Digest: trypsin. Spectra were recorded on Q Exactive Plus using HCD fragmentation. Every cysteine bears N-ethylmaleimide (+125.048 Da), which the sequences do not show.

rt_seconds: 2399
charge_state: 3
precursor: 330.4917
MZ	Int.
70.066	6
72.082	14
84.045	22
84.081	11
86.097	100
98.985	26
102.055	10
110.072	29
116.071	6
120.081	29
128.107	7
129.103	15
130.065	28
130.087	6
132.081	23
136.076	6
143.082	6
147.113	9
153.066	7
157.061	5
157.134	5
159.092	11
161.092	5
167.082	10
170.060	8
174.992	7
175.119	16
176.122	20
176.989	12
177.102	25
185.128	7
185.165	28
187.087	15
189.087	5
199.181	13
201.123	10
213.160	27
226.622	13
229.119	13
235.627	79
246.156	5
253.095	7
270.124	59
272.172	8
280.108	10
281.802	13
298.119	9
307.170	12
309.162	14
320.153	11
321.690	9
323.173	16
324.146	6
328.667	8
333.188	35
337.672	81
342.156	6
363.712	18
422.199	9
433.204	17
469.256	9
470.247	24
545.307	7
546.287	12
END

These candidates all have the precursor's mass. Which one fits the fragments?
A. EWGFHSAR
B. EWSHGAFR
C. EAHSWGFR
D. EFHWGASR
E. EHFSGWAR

Choose A, EWGFHSAR. b and y ion matches: 7 for A, 2 for B, 1 for C, 2 for D and 2 for E.

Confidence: firm
Peak assignments: E-H2O immonium at 84.05 | a1 at 102.06 | H immonium at 110.07 | F immonium at 120.08 | W immonium at 159.09 | y1 at 175.12 | y4-H2O²⁺ at 226.62 | y4²⁺ at 235.63 | y2 at 246.16 | b2-H2O at 298.12 | y5²⁺ at 309.16 | y6-H2O²⁺ at 328.67 | y3 at 333.19 | y6²⁺ at 337.67 | internal-GFH at 342.16 | y7-NH3²⁺ at 422.20 | y4 at 470.25